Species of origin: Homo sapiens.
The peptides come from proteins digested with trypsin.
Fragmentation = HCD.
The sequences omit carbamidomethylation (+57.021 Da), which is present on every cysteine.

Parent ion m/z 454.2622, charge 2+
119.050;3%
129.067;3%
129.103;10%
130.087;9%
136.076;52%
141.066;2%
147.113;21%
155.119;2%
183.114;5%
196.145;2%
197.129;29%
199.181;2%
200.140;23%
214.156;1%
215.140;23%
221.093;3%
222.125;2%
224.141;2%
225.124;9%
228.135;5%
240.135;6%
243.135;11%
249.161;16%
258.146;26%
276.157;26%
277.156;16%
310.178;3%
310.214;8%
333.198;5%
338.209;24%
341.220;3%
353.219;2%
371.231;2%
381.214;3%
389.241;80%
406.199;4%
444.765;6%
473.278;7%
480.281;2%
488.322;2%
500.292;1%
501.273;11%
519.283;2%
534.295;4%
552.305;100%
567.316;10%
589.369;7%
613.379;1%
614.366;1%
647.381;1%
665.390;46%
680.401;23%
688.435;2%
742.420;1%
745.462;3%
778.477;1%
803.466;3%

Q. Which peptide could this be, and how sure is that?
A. Q[Deamidated]LLYLEK
Confidence: 0.99
Other contenders: none

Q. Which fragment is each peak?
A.
mz,ion
129.103,y(1)-H2O
130.087,y(1)-NH3
136.076,Imm-Y
147.113,y(1)
215.140,a(2)
225.124,b(2)-H2O
243.135,b(2)
249.161,int LY-CO
258.146,y(2)-H2O
276.157,y(2)
277.156,int LY
333.198,y(5)^2
338.209,b(3)-H2O
371.231,y(3)-H2O
389.241,y(3)
406.199,int YLE
501.273,b(4)-H2O
519.283,b(4)
534.295,y(4)-H2O
552.305,y(4)
647.381,y(5)-H2O
665.390,y(5)
778.477,y(6)

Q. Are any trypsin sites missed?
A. Missed cleavages: none.

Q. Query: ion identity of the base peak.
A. The ion y(4) accounts for m/z 552.305: the last 4 residues (YLEK), charge 1+.